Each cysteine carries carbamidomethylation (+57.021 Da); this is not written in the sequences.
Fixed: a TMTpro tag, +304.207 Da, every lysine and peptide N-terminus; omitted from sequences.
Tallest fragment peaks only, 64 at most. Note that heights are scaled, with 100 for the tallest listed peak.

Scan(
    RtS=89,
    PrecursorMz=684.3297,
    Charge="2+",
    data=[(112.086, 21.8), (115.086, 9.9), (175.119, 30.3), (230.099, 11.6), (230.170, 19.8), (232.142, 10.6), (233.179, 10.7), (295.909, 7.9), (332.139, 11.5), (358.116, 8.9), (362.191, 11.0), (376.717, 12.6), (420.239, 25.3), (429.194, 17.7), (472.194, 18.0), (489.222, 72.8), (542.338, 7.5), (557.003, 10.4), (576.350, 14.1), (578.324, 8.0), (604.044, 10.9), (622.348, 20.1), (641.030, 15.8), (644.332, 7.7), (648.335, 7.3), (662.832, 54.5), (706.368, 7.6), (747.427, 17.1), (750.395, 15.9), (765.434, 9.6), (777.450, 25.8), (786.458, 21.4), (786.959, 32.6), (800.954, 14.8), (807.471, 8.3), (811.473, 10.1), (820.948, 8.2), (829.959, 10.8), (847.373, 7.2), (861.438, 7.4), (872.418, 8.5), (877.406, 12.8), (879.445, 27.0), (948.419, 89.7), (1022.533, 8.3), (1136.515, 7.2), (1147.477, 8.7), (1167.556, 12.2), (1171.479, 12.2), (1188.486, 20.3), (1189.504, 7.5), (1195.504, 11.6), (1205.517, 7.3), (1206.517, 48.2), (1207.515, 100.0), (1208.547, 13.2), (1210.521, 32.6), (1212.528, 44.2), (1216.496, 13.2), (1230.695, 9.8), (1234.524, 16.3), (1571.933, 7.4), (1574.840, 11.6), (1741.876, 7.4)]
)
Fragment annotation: {"175.119": "y1", "232.142": "y2", "489.222": "y4", "847.373": "y7", "948.419": "y8", "420.239": "b1", "622.348": "b3", "750.395": "b4", "879.445": "b5", "1136.515": "b7", "472.194": "y4-NH3", "861.438": "b5-H2O", "112.086": "imm R-NH3"}
ID: DTTQEPCGR - high, 99%
Modified residues: only the fixed ones; Error: -1.7 ppm; Backbone bonds with an ion: 7 of 8; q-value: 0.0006; From protein: Ankyrin-2 (ANK2, Q01484); Location: 1419-1427; Taxon: Homo sapiens; Stretches of unproven order: P6-C7

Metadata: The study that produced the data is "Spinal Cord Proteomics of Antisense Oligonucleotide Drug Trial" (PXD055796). Sample species: Homo sapiens. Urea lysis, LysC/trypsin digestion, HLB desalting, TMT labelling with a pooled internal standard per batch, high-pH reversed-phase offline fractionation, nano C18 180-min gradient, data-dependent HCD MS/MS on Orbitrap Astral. Sample conditions: run type: fraction series; material: spinal cord tissue; extract: high-pH reversed-phase peptide fraction; fraction: 25. The protease here was trypsin. Mass spectrometer: Orbitrap Astral. Fragmentation method: HCD.